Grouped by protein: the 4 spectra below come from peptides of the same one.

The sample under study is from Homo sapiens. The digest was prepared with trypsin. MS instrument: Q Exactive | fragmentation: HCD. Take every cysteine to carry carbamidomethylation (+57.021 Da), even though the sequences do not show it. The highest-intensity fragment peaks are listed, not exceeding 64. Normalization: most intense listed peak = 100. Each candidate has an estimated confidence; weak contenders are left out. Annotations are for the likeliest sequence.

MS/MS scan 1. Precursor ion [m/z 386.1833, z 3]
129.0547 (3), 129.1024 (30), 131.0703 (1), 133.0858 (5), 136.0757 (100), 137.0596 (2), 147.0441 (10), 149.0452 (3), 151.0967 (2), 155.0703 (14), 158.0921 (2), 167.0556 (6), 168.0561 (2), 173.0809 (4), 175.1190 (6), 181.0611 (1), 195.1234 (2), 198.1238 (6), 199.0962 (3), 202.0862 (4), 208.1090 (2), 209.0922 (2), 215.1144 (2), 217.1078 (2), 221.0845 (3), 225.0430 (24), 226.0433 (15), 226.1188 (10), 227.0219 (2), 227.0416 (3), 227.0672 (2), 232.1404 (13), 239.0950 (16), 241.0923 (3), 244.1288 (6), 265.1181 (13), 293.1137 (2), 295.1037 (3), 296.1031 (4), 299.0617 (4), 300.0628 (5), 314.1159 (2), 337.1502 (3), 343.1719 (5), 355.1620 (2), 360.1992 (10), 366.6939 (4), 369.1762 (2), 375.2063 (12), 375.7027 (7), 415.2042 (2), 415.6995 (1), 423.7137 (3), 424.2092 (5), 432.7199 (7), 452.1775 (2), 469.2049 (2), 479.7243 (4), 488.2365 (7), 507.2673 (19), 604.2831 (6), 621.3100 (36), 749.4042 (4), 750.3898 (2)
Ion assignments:
y1 +R: 175.12
y2 +G: 232.14
y3 +Q: 360.20
y4 +F: 507.27
y5 +N: 621.31
y6 +K: 749.40
y6^2: 375.21
y7^2 +D: 432.72
b2 +YE: 293.11
y1-NH3: 158.09
y2-NH3: 215.11
y3-NH3: 343.17
y5-NH3: 604.28
y6-NH3^2: 366.69
y7-H2O^2: 423.71
y7-NH3^2: 424.21
y8-H2O^2: 488.24
a2: 265.12
int DK: 244.13
immonium Y: 136.08
Top candidate: YEDKNFQGR 0.99

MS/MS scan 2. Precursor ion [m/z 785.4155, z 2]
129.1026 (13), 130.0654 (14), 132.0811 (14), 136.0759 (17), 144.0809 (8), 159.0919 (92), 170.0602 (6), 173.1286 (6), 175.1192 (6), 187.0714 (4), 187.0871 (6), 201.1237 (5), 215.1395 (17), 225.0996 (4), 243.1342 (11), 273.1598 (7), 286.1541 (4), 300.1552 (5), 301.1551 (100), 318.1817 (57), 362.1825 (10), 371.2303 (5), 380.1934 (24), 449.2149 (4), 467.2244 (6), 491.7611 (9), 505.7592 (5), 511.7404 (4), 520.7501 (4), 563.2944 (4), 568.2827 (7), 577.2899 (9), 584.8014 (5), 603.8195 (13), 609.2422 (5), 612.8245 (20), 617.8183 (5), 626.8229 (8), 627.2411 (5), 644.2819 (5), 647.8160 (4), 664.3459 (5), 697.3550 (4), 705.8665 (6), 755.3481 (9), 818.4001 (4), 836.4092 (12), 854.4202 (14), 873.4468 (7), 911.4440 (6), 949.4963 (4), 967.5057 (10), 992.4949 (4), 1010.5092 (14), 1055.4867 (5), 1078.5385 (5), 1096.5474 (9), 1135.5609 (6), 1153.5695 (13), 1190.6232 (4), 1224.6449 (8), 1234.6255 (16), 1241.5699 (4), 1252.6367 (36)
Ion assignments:
y2 +WI: 318.18
y10: 1190.62
y11^2 +H: 664.35
b2 +EI: 243.13
b3 +H: 380.19
b4 +S: 467.22
b6 +CK: 755.35
b7 +V: 854.42
b8 +L: 967.51
b9 +E: 1096.55
b10 +G: 1153.57
b10^2: 577.29
b11 +V: 1252.64
b11^2: 626.82
b3-H2O: 362.18
b4-H2O: 449.21
b5-H2O: 609.24
b7-H2O: 836.41
b8-H2O: 949.50
b9-H2O: 1078.54
b10-H2O: 1135.56
b10-H2O^2: 568.28
b11-H2O: 1234.63
b11-H2O^2: 617.82
a2: 215.14
a11: 1224.64
int EG: 187.07
int HS: 225.10
int VW: 286.15
int LEG: 300.16
immonium W: 159.09
Top candidate: EIHSCKVLEGVWI 0.99

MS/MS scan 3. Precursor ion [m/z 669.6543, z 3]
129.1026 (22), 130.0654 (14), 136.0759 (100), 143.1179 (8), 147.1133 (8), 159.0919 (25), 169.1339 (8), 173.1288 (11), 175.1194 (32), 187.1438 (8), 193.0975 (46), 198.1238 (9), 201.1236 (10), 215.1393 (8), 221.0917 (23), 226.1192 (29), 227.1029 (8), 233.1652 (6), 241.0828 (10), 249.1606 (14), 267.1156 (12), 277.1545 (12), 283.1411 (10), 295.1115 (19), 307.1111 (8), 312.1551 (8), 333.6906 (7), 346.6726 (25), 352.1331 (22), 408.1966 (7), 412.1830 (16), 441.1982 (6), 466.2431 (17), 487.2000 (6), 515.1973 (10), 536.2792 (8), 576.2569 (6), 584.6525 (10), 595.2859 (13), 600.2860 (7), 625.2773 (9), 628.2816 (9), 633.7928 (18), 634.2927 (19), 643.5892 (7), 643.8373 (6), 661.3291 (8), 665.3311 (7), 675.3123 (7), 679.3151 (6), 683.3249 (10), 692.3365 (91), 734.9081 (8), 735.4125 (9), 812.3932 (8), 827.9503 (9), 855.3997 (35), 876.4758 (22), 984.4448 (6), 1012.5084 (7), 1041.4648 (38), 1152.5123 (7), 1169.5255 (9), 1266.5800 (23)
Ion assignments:
y1 +R: 175.12
y3 +YQ: 466.24
y4 +E: 595.29
y5 +P: 692.34
y5^2: 346.67
y6 +Y: 855.40
y7 +E: 984.44
y8 +G: 1041.46
y9 +Q: 1169.53
y10 +P: 1266.58
y10^2: 633.79
b2 +GY: 221.09
b3 +M: 352.13
b4 +Y: 515.20
b5 +I: 628.28
y5-NH3: 675.31
y9-H2O^2: 576.26
y10-NH3^2: 625.28
a2: 193.10
a4: 487.20
a5: 600.29
int PQ-CO: 198.12
int PQ: 226.12
int PE: 227.10
int YI-CO: 249.16
int YM-CO: 267.12
int YI: 277.15
int PQG: 283.14
int YM: 295.11
int MYI: 408.20
int PQGE: 412.18
immonium Y: 136.08
y10^2+i: 634.29
Top candidate: GYMYILPQGEYPEYQR 0.99

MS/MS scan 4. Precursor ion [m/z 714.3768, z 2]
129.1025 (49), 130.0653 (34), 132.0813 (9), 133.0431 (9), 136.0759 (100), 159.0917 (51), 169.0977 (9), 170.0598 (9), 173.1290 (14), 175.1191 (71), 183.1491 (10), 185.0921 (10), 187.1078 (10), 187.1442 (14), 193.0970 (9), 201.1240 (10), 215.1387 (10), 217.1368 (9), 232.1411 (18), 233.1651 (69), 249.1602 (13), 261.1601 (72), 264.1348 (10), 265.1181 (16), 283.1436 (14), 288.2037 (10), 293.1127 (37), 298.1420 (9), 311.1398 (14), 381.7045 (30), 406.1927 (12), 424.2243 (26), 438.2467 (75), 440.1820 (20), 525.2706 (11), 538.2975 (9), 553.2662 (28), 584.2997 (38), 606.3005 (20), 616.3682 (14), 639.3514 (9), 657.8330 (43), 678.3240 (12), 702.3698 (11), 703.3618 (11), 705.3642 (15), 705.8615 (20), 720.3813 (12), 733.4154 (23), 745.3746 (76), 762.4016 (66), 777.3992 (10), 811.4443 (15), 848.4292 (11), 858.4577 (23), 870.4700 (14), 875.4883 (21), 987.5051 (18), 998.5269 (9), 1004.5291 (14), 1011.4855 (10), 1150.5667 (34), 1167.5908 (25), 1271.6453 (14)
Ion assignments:
y1 +R: 175.12
y2 +G: 232.14
y6: 762.40
y6^2: 381.70
y7 +L: 875.49
y7^2: 438.25
y8 +E: 1004.53
y9 +Y: 1167.59
y9^2: 584.30
y10^2 +F: 657.83
b2 +IF: 261.16
b3 +Y: 424.22
b4 +E: 553.27
y6-NH3: 745.37
y7-NH3: 858.46
y8-NH3: 987.51
y9-NH3: 1150.57
a2: 233.17
a4: 525.27
prec-H2O^2: 705.36
prec-NH3^2: 705.86
int YE-CO: 265.12
int FY-CO: 283.14
int YE: 293.11
int FY: 311.14
int FYE: 440.18
immonium Y: 136.08
Top candidate: IFYELPNYRGR 0.99

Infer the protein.
Gamma-crystallin S (CRYGS, P22914).

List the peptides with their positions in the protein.
YEDKNFQGR (11-19), GYMYILPQGEYPEYQR (57-72), EIHSCKVLEGVWI (126-138), IFYELPNYRGR (138-148).

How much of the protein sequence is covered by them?
The sequence coverage is 48 of 178 residues, equal to 27%.